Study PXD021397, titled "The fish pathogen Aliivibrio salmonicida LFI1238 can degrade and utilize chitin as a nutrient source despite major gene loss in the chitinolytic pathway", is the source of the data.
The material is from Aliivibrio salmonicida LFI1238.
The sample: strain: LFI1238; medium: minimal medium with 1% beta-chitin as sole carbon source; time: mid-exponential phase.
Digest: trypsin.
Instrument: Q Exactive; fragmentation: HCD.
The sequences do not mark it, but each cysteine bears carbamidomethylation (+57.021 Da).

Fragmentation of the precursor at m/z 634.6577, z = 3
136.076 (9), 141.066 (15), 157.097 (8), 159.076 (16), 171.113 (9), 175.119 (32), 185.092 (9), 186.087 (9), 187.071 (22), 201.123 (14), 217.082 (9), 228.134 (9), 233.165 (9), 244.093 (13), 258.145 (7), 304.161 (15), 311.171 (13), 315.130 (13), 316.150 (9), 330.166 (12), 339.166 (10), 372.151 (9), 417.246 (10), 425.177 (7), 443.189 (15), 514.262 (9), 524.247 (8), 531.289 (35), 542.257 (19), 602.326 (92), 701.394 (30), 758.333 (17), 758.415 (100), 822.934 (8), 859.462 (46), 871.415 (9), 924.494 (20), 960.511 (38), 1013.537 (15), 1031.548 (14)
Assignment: ADQGAVTDLATTGVANLER, secure
Mods: none | Precursor error: +1.2 ppm | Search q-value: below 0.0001 | From protein: Small-conductance mechanosensitive channel (mscS, B6EKX8) | Protein positions: 2-20 | Neutral mass: 1900.951 Da | Order not shown by the fragments: A1-D2, T7-D8
What each peak is: 175.119 [y1], 304.161 [y2], 417.246 [y3], 531.289 [y4], 602.326 [y5], 701.394 [y6], 758.415 [y7], 859.462 [y8], 960.511 [y9], 1031.548 [y10], 187.071 [b2], 315.130 [b3], 372.151 [b4], 443.189 [b5], 542.257 [b6], 758.333 [b8], 871.415 [b9], 514.262 [y4-NH3], 1013.537 [y10-H2O], 425.177 [b5-H2O], 524.247 [b6-H2O], 159.076 [a2], 157.097 [int. GV], 171.113 [int. AV], 186.087 [int. QG], 201.123 [int. VT], 217.082 [int. TD], 228.134 [int. NL], 244.093 [int. DQ], 258.145 [int. TGV], 316.150 [int. VTD], 330.166 [int. TDL]